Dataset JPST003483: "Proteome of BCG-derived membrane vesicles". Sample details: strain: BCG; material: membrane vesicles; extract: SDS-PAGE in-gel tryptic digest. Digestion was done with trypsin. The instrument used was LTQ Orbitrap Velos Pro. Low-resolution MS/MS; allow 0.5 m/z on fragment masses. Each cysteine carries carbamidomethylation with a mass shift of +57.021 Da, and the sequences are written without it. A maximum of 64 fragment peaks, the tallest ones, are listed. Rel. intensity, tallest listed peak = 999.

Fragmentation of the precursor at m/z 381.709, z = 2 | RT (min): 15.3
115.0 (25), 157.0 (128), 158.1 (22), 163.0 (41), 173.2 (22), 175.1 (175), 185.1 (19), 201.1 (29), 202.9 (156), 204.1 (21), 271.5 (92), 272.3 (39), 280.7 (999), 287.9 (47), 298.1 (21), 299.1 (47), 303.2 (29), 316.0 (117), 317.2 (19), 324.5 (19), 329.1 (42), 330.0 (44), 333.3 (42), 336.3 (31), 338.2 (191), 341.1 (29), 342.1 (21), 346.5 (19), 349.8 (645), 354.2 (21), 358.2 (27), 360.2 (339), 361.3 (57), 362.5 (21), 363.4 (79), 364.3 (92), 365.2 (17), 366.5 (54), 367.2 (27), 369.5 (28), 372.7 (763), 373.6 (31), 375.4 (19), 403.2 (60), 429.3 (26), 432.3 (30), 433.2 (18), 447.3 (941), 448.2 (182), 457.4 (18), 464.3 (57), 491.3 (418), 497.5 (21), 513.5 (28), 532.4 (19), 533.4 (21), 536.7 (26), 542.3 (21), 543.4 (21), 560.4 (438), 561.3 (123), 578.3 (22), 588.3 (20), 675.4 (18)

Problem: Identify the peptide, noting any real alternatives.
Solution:
1) SDLSGKR | 99%

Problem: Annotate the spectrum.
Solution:
157.0  y(1)-H2O+
175.1  y(1)+ or a(2)+
202.9  b(2)+
280.7  y(5)++
298.1  b(3)-H2O+
303.2  y(2)+
316.0  b(3)+
338.2  y(6)++
360.2  y(3)+
361.3  y(3)+ M+1
372.7  precursor-H2O++
403.2  b(4)+
429.3  y(4)-H2O+
447.3  y(4)+
448.2  y(4)+ M+1
542.3  y(5)-H2O+
560.4  y(5)+
561.3  y(5)+ M+1
588.3  b(6)+

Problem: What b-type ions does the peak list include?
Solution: b2, b3, b4 and b6.

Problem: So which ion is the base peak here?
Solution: The ion y(5)++ gives the peak at m/z 280.7; it corresponds to the last 5 residues (LSGKR), charge 2+.

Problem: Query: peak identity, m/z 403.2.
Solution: The m/z 403.2 peak is b(4)+, meaning the first 4 residues (SDLS), charge 1+.

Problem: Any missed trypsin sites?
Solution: The enzyme failed to cut after K6, giving a count of 1.